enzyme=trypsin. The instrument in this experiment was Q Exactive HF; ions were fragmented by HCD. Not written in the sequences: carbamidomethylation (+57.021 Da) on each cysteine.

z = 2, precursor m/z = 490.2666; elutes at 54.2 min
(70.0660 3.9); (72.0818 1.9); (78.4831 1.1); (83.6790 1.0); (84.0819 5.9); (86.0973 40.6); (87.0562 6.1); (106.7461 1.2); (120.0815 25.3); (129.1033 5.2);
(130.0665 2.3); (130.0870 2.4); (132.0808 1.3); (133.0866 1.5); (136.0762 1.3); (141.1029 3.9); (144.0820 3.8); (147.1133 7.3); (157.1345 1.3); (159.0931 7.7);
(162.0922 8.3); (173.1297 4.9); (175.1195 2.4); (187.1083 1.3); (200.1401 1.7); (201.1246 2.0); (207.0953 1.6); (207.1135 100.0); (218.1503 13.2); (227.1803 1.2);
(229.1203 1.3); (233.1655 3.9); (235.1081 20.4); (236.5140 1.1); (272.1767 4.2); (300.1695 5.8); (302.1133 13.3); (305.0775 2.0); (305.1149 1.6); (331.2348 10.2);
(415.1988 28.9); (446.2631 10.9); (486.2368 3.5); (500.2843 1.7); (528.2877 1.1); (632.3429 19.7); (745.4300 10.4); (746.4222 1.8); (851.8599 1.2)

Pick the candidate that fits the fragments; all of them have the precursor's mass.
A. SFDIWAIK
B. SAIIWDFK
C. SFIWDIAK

Answer C: SFIWDIAK. Series b and y, matched ions: 4 for A, 1 for B and 7 for C.

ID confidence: 99%
Labelled peaks: 147.1133 y1 | 218.1503 y2 | 331.2348 y3 | 446.2631 y4 | 632.3429 y5 | 745.4300 y6 | 235.1081 b2 | 129.1033 y1-H2O | 130.0870 y1-NH3 | 200.1401 y2-H2O | 201.1246 y2-NH3 | 207.1135 a2 | 229.1203 DI internal | 272.1767 IW-CO internal | 300.1695 IW internal | 302.1133 WD internal | 415.1988 IWD internal | 486.2368 WDIA internal | 84.0819 imm(K-NH3) | 86.0973 imm(L/I) | 120.0815 imm(F) | 159.0931 imm(W)